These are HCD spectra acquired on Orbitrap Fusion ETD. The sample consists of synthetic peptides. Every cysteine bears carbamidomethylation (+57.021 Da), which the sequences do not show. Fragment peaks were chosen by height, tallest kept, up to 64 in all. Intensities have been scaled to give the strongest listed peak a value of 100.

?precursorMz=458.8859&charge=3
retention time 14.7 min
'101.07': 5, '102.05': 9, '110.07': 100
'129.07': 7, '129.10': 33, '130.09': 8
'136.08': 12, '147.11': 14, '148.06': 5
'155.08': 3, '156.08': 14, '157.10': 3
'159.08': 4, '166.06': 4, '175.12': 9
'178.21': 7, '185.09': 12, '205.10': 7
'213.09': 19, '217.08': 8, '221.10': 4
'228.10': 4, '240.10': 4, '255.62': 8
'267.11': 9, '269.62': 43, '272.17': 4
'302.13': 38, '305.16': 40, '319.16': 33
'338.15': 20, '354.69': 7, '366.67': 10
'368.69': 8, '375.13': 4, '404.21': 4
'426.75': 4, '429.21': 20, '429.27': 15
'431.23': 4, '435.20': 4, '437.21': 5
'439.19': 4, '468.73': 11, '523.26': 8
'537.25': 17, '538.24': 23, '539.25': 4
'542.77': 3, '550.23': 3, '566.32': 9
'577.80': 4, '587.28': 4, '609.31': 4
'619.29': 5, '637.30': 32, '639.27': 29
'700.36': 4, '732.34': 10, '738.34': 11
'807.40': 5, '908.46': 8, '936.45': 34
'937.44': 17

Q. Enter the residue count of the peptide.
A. 12 residues long.

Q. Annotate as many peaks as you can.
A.
| m/z | ion |
|---|---|
| 102.05 | Imm-E |
| 110.07 | Imm-H |
| 185.09 | internal-PD-CO |
| 205.10 | b3++ |
| 213.09 | internal-PD |
| 267.11 | internal-EH |
| 269.62 | b4++ |
| 302.13 | y3 |
| 319.16 | b5++ |
| 338.15 | internal-AEH |
| 368.69 | b6++ |
| 404.21 | b7++ |
| 435.20 | internal-AEHP |
| 437.21 | internal-VAEH |
| 439.19 | y4 |
| 468.73 | b8++ |
| 537.25 | b9++ |
| 538.24 | b4 |
| 539.25 | b4 isotope |
| 550.23 | y5-H2O |
| 609.31 | a5 |
| 619.29 | y11++ |
| 637.30 | b5 |
| 639.27 | y6 |
| 738.34 | y7 |
| 807.40 | b7 |
| 908.46 | a8 |
| 936.45 | b8 |
| 937.44 | b8 isotope |

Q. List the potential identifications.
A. {"HRDEVVAEHPDA": 0.99}

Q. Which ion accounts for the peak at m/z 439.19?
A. At m/z 439.19: y4, corresponding to the last 4 residues (HPDA), charge 1+.